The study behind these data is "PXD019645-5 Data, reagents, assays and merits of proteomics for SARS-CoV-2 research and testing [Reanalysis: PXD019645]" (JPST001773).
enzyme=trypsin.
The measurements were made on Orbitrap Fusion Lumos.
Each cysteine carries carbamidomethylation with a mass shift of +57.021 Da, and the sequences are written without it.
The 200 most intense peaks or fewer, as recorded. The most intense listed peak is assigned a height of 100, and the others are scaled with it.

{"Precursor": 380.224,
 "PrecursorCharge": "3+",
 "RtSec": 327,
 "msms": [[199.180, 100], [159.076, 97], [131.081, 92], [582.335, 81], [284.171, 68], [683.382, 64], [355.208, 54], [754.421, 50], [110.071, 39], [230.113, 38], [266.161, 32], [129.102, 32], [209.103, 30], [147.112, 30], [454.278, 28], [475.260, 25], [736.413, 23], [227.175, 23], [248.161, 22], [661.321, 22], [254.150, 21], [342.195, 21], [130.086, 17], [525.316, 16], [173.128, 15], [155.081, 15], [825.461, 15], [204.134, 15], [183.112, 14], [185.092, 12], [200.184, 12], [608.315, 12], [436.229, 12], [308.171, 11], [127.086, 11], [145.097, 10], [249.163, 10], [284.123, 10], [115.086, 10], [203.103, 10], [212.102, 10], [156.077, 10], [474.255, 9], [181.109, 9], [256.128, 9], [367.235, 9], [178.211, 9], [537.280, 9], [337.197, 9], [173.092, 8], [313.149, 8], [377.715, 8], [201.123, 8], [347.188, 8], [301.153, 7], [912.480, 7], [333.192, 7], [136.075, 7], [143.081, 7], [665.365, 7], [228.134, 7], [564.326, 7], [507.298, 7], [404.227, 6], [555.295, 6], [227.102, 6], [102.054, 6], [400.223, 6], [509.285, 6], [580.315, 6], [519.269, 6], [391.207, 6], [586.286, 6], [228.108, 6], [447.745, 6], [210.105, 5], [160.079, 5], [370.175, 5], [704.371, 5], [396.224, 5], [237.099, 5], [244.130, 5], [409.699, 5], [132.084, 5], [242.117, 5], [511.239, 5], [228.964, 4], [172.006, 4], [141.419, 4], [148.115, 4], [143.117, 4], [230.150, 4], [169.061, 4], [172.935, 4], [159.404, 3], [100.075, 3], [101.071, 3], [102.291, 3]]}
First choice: LLSAATGAVAHK, probability 0.99
PTMs: none; Calculated mass: 1137.6506 Da; Explained intensity: 74%; Cleavages seen: 10 of 11; Measured neutral mass: 1137.650 Da; Residues the ladder does not order: none
Peak identities: a2 = 199.180, int SA = 159.076, int SA-28 = 131.081, y6 = 582.335, y2 = 284.171, y7 = 683.382, y3 = 355.208, y8 = 754.421, imm H = 110.071, int SAA = 230.113, y2-18 = 266.161, y1-18 = 129.102, int AH = 209.103, y1 = 147.112, y4 = 454.278, y8-18 = 736.413, b2 = 227.175, y7(2+) = 342.195, y1-17 = 130.086, y5 = 525.316, int LS-28 = 173.128, int AT-18 = 155.081, y9 = 825.461, int LS-18 = 183.112, a2 M+1 = 200.184, int VAH = 308.171, int AT-28 = 145.097, int AA-28 = 115.086, int SAA-18 = 212.102, int AH-28 = 181.109, b4-18 = 367.235, y3-18 = 337.197, int AT = 173.092, y8(2+) = 377.715, int LS = 201.123, int AATG = 301.153, y10 = 912.480, y7-18(2+) = 333.192, int AA = 143.081, int GAV = 228.134, y9-18(2+) = 404.227, y10-18(2+) = 447.745, int AH M+1 = 210.105, int SA M+1 = 160.079, int AAT = 244.130, int SA-28 M+1 = 132.084, y1 M+1 = 148.115